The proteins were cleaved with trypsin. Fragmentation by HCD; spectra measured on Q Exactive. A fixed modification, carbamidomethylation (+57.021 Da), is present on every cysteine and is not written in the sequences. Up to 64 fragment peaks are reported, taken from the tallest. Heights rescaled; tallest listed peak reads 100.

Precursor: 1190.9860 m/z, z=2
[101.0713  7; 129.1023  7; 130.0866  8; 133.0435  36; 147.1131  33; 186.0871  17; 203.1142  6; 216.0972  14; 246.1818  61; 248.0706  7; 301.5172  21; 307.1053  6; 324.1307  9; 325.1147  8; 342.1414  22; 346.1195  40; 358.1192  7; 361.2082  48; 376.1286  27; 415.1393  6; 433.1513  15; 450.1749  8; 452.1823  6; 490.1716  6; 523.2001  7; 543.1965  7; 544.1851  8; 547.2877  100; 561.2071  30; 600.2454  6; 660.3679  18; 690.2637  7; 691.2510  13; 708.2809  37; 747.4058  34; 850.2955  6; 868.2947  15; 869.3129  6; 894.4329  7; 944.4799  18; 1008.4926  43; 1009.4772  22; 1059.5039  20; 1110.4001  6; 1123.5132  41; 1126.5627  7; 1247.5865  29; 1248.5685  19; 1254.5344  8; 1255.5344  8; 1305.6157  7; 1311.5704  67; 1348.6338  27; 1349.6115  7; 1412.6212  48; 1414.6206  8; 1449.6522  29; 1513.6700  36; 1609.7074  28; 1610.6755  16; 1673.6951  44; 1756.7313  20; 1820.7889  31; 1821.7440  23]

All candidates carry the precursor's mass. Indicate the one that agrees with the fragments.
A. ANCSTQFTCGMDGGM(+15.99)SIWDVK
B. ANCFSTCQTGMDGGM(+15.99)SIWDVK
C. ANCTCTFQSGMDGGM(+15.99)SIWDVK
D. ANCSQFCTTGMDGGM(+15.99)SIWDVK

Option D.

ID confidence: 0.99
Identified fragments:
* 547.2877 = y4
* 1311.5704 = y12
* 246.1818 = y2
* 361.2082 = y3
* 1412.6212 = y13
* 1673.6951 = y15
* 1008.4926 = y9
* 1123.5132 = y10
* 346.1195 = b3
* 708.2809 = b6
* 133.0435 = imm(C(cam))
* 1513.6700 = y14
* 747.4058 = y6
* 147.1131 = y1
* 1820.7889 = y16
* 561.2071 = b5
* 1609.7074 = y15-CH4SO
* 376.1286 = int(CSQ)
* 944.4799 = y9-CH4SO
* 660.3679 = y5
* 186.0871 = b2
* 433.1513 = b4
* 216.0972 = int(SQ)
* 691.2510 = b6-NH3
* 1255.5344 = y11+i
* 130.0866 = y1-NH3
* 1254.5344 = y11
* 544.1851 = b5-NH3
* 690.2637 = b6-H2O
* 358.1192 = int(CSQ-H2O)
* 894.4329 = y7
* 101.0713 = imm(Q)
* 543.1965 = b5-H2O
* 523.2001 = int(CSQF)
* 129.1023 = y1-H2O
* 248.0706 = int(CS)
* 850.2955 = b7-H2O
* 415.1393 = b4-H2O
* 1110.4001 = b10-NH3
* 490.1716 = int(NCSQ)